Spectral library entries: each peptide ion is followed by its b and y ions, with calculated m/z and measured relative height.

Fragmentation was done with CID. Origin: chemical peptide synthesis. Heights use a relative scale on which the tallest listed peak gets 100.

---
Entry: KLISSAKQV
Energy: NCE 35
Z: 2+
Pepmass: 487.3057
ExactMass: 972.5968
MZ: [242.186, 246.145, 355.270, 364.737, 374.240, 428.766, 442.302, 445.277, 529.334, 532.309, 600.372, 619.341, 728.466, 732.425, 845.509, 856.525]
rel_int: [9, 15, 21, 2, 10, 54, 7, 6, 5, 9, 22, 37, 100, 49, 37, 2]
ion: ["b2", "y2", "b3", "b7++", "y3", "b8++", "b4", "y4", "b5", "y5", "b6", "y6", "b7", "y7", "y8", "b8"]

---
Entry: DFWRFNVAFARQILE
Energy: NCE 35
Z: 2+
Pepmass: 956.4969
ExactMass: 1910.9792
MZ: [605.283, 658.388, 705.857, 729.425, 732.410, 752.352, 769.886, 825.449, 826.428, 866.394, 876.494, 882.970, 898.983, 947.531, 965.463, 1036.500, 1046.599, 1160.642, 1183.568, 1254.605, 1307.711]
rel_int: [7, 4, 15, 7, 4, 4, 9, 22, 11, 7, 9, 26, 100, 11, 4, 11, 7, 11, 9, 7, 17]
ion: ["b4", "y5", "b11++", "y6", "y12++", "b5", "b12++", "y13++", "b13++", "b6", "y7", "b14++", "y14++", "y8", "b7", "b8", "y9", "y10", "b9", "b10", "y11"]

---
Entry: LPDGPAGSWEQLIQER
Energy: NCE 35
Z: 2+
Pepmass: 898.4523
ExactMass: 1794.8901
MZ: [304.162, 326.171, 383.193, 432.220, 545.304, 551.282, 608.304, 658.388, 695.336, 707.360, 735.870, 786.447, 793.384, 841.910, 881.415, 915.489, 1010.458, 1101.569, 1138.516, 1188.601, 1245.622, 1251.600, 1316.659, 1364.684, 1413.712, 1470.734, 1492.743, 1585.760, 1621.786]
rel_int: [4, 3, 3, 29, 23, 7, 3, 19, 3, 18, 29, 29, 4, 100, 6, 28, 8, 40, 7, 30, 49, 10, 7, 13, 19, 16, 4, 14, 4]
ion: ["y2", "b3", "b4", "y3", "y4", "b6", "b7", "y5", "b8", "y12++", "y13++", "y6", "y14++", "y15++", "b9", "y7", "b10", "y8", "b11", "y9", "y10", "b12", "y11", "b13", "y12", "y13", "b14", "y14", "b15"]

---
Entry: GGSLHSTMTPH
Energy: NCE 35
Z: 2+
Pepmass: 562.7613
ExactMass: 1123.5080
MZ: [202.082, 226.616, 253.130, 270.132, 293.636, 315.166, 320.656, 337.152, 354.177, 386.176, 405.682, 436.700, 452.225, 462.224, 485.218, 505.740, 534.251, 539.257, 586.265, 640.305, 673.297, 771.345, 810.356, 872.393, 923.440, 969.446]
rel_int: [4, 7, 76, 5, 3, 3, 2, 1, 15, 3, 49, 9, 59, 46, 18, 18, 10, 40, 24, 10, 90, 38, 47, 100, 3, 20]
ion: ["b3", "b5++", "y2", "b6++", "y5++", "b4", "b7++", "y6++", "y3", "b8++", "y7++", "b9++", "b5", "y8++", "y4", "y9++", "y10++", "b6", "y5", "b7", "y6", "b8", "y7", "b9", "y8", "b10"]

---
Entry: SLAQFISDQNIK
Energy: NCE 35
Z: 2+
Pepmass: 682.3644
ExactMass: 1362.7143
MZ: [201.123, 260.197, 272.160, 374.240, 400.219, 502.298, 547.287, 582.306, 617.325, 660.372, 704.357, 747.404, 817.441, 862.430, 964.510, 990.489, 1092.568, 1104.532, 1163.605, 1217.616]
rel_int: [3, 3, 4, 8, 10, 12, 39, 29, 27, 35, 100, 9, 61, 8, 63, 8, 7, 4, 9, 28]
ion: ["b2", "y2", "b3", "y3", "b4", "y4", "b5", "y10++", "y5", "b6", "y6", "b7", "y7", "b8", "y8", "b9", "y9", "b10", "y10", "b11"]